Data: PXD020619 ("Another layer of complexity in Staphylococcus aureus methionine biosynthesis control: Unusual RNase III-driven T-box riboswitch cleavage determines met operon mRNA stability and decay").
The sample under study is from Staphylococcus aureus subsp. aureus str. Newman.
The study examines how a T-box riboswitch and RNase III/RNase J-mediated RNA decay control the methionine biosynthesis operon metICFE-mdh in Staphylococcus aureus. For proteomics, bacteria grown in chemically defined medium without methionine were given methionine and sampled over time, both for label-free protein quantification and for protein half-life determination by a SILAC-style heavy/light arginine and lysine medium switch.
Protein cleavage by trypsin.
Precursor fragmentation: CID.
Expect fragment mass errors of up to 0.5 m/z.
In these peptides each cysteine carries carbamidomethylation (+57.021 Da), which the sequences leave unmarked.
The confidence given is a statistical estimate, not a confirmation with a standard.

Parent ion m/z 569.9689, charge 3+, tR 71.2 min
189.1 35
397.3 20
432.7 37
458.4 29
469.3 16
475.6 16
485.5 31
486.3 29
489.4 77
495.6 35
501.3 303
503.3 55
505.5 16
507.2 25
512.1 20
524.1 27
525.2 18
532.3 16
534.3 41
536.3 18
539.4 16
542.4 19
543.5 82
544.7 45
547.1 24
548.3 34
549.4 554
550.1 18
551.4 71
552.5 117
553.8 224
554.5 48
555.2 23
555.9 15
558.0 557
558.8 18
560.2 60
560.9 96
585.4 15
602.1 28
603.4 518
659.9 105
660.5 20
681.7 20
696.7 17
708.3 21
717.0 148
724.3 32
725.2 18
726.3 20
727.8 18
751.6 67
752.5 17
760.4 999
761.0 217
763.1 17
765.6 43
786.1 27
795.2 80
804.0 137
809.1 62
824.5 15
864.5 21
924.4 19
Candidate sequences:
* TSSNLVEISENHLVR[Label:13C(6)15N(4)]: secure
Modifications: a heavy SILAC label on R15; Chemical formula: C65[13C]6H120N18[15N]4O26; Monoisotopic mass: 1706.8827 Da; Cleavages seen: 10 of 14; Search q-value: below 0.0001; Organism: Staphylococcus aureus; Measured neutral mass: 1706.885 Da
Assigned peaks:
189.1 35 b2
397.3 20 y3
432.7 37 y7(2+)
458.4 29 none
469.3 16 none
475.6 16 none
485.5 31 none
486.3 29 none
489.4 77 y8(2+)
495.6 35 none
501.3 303 none
503.3 55 b5
505.5 16 none
507.2 25 none
512.1 20 none
524.1 27 none
525.2 18 none
532.3 16 none
534.3 41 y4
536.3 18 none
539.4 16 none
542.4 19 none
543.5 82 none
544.7 45 none
547.1 24 none
548.3 34 none
549.4 554 none
550.1 18 none
551.4 71 none
552.5 117 none
553.8 224 y9(2+)
554.5 48 none
555.2 23 none
555.9 15 none
558.0 557 none
558.8 18 none
560.2 60 none
560.9 96 none
585.4 15 none
602.1 28 b6
603.4 518 y10(2+)
659.9 105 y11(2+)
660.5 20 none
681.7 20 none
696.7 17 none
708.3 21 none
717.0 148 y12(2+)
724.3 32 none
725.2 18 none
726.3 20 none
727.8 18 none
751.6 67 none
752.5 17 none
760.4 999 y13(2+)
761.0 217 none
763.1 17 none
765.6 43 none
786.1 27 none
795.2 80 y14-H2O(2+)
804.0 137 y14(2+)
809.1 62 none
824.5 15 none
864.5 21 y7
924.4 19 none